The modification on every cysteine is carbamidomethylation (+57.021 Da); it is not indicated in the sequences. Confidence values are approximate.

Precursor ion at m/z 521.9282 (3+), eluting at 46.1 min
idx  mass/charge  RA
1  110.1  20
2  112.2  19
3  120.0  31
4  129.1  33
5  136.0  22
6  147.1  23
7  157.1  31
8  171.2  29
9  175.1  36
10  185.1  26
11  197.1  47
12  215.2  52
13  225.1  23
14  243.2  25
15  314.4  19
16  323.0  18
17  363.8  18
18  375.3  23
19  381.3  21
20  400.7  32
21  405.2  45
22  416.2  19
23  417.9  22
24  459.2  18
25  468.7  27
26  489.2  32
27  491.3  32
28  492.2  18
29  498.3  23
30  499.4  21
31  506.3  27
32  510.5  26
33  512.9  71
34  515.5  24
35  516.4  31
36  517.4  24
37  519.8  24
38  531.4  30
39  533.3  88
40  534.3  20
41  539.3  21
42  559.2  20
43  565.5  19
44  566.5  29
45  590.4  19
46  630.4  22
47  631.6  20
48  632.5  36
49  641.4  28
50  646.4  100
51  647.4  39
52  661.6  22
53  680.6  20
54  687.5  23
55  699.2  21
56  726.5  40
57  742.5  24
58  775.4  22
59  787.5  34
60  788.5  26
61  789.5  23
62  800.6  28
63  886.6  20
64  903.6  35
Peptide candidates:
* EIALSM(ox)QELQTER (0.99)
Mods: oxidation on M6 | Theoretical neutral mass: 1562.7610 Da | Error: +1.1 ppm | Taxon: Toxoplasma gondii | Observed mass: 1562.763 Da | Order not fixed by the main ion series: E1-I2, A3-M6, T11-E12
Peak labels:
y1-H2O 157.1
y1 175.1
a2 215.2
b2 243.2
y3 405.2
y4 533.3
y4 M+1 534.3
y5 646.4
y5 M+1 647.4
y11++ 661.6
y6 775.4
y7 903.6

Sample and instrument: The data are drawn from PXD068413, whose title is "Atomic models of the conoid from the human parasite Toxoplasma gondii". Species: Toxoplasma gondii. The protease here was trypsin. Measurements were performed with Orbitrap Eclipse as the instrument. Low-resolution MS/MS; allow 0.5 m/z on fragment masses.